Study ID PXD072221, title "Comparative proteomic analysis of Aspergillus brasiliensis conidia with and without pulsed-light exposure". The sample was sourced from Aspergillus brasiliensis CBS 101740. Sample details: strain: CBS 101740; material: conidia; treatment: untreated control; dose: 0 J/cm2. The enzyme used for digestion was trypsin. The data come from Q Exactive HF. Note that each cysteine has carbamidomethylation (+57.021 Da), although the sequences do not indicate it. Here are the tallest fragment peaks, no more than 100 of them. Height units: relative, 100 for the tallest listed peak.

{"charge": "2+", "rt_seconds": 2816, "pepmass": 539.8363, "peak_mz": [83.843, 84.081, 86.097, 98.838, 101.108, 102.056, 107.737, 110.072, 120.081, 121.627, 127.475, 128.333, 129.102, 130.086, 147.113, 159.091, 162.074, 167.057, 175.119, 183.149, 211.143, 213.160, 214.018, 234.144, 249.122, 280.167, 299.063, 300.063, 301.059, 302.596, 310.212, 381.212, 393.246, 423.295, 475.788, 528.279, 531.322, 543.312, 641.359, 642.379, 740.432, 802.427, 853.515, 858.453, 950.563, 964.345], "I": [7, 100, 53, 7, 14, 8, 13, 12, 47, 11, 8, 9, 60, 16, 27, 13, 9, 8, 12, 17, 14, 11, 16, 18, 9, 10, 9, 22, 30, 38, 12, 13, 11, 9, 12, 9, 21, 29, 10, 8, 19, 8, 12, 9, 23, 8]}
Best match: KPLVIFFSK
ID confidence: 99%
Lower-ranked matches: none close
Precursor error: -0.6 ppm; Share of listed intensity explained: 58%; Cleavages seen: 8 of 8; Taxon: Aspergillus brasiliensis; Precursor neutral mass: 1077.658 Da; Stretches of unproven order: none
Peak labels: 147.113 is y1, 234.144 is y2, 381.212 is y3, 528.279 is y4, 641.359 is y5, 740.432 is y6, 853.515 is y7, 950.563 is y8, 475.788 is y8++, 129.102 is y1-H2O, 130.086 is y1-NH3, 211.143 is b4-NH3++, 101.108 is a1, 531.322 is parent-NH3++, 310.212 is internal-PLV, 423.295 is internal-PLVI, 84.081 is imm(K-NH3), 86.097 is imm(L/I), 120.081 is imm(F)